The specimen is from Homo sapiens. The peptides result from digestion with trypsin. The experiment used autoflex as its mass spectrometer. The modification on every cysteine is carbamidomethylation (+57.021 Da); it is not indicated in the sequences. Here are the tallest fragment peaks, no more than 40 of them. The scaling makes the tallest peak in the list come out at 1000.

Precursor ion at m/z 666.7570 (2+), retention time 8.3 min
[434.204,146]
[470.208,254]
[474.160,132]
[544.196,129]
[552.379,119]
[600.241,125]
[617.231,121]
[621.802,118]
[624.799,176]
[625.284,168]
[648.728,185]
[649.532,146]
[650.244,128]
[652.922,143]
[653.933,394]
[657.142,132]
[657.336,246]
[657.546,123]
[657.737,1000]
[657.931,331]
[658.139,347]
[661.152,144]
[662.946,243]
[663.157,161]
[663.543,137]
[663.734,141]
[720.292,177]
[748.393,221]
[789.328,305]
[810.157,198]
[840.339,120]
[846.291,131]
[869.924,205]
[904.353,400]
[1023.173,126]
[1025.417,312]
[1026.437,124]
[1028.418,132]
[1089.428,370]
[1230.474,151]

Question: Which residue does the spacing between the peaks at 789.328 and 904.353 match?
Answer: Spacing 115.025 -> aspartate (D), residue mass 115.027.

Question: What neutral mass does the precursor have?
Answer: Mass (neutral) 1331.499 Da, computed as (m/z − 1.00728) × 2.

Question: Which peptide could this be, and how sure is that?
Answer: NEGQDATM(ox)YCK
Certainty: very strong, 99%

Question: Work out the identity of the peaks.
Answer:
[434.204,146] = ?
[470.208,254] = y3+
[474.160,132] = ?
[544.196,129] = b5+
[552.379,119] = ?
[600.241,125] = ?
[617.231,121] = y4+
[621.802,118] = ?
[624.799,176] = ?
[625.284,168] = ?
[648.728,185] = ?
[649.532,146] = ?
[650.244,128] = ?
[652.922,143] = ?
[653.933,394] = ?
[657.142,132] = ?
[657.336,246] = ?
[657.546,123] = ?
[657.737,1000] = ?
[657.931,331] = ?
[658.139,347] = ?
[661.152,144] = ?
[662.946,243] = ?
[663.157,161] = ?
[663.543,137] = ?
[663.734,141] = ?
[720.292,177] = ?
[748.393,221] = ?
[789.328,305] = y6+
[810.157,198] = ?
[840.339,120] = ?
[846.291,131] = b8-NH3+
[869.924,205] = ?
[904.353,400] = y7+
[1023.173,126] = ?
[1025.417,312] = ?
[1026.437,124] = ?
[1028.418,132] = ?
[1089.428,370] = y9+
[1230.474,151] = ?

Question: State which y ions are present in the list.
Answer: y3, y4, y6, y7 and y9.